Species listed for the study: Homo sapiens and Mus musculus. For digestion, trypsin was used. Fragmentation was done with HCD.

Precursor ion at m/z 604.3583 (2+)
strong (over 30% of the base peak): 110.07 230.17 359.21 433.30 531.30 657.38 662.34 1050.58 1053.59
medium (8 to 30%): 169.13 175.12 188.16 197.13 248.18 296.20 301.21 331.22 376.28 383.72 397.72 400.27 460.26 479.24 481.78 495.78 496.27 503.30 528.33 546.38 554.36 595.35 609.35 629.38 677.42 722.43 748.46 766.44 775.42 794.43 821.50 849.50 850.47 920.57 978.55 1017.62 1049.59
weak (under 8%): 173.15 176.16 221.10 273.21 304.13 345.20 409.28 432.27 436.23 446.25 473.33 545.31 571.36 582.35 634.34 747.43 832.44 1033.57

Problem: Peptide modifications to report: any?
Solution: Yes. Mods: a TMT 6/10/11-plex tag on the N-terminus and a TMT 6/10/11-plex tag on K7.

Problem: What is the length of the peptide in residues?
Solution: It has 7 residues.

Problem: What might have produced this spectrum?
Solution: [TMT6plex]-ETAMIGK[TMT6plex] - confident

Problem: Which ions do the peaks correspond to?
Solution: cleaved tag = 230.17; TAM internal = 304.13; a1 = 331.22; b1 = 359.21; y1 = 376.28; a2 = 432.27; y2 = 433.30; b2 = 460.26; a3 = 503.30; b3 = 531.30; y3 = 546.38; parent-H2O²⁺ = 595.35; a4 = 634.34; b4 = 662.34; y4 = 677.42; a5 = 747.43; y5 = 748.46; b5 = 775.42; b6 = 832.44; y6 = 849.50